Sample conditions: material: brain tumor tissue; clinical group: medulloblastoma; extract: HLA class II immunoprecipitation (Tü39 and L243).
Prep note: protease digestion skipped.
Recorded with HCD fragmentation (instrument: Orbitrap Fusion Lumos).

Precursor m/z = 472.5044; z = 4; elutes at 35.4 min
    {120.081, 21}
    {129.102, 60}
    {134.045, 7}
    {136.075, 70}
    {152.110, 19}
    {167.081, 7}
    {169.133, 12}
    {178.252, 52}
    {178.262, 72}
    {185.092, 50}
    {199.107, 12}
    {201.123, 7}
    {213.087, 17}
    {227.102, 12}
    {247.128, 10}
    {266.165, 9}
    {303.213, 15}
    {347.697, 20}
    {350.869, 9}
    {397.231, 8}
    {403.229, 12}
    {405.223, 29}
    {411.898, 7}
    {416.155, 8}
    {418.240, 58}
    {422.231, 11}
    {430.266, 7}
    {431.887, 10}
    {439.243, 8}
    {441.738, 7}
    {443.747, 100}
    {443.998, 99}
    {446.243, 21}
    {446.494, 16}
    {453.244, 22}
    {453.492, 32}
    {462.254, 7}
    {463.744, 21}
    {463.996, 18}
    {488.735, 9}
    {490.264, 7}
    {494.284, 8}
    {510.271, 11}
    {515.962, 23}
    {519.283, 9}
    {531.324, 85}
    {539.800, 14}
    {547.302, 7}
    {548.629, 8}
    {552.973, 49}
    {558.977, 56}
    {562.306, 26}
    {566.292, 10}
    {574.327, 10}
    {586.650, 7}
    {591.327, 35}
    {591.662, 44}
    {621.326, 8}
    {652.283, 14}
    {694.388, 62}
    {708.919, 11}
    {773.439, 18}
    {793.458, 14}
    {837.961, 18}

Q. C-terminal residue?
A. Lysine (K)

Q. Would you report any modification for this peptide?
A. The answer is no.

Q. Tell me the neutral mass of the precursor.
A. M = (m/z − 1.00728) × 4 = 1885.988 Da.

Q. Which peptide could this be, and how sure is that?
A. DPEEIRPKEVYLDRK (confidence 0.99)

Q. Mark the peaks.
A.
129.102: y1-H2O
136.075: immonium Y
152.110: y2^2
185.092: a2
199.107: int PE-CO
213.087: b2
227.102: int PE
266.165: y4^2
303.213: y2
347.697: y5^2
350.869: y8^3
397.231: y6^2
418.240: y3
443.747: y14^4
443.998: y14^4 isotope
453.244: y7-NH3^2
515.962: y12^3
531.324: y4
558.977: y13^3
574.327: y9^2
591.327: y14^3
591.662: y14^3 isotope
694.388: y5
708.919: y11^2
773.439: y12^2
793.458: y6
837.961: y13^2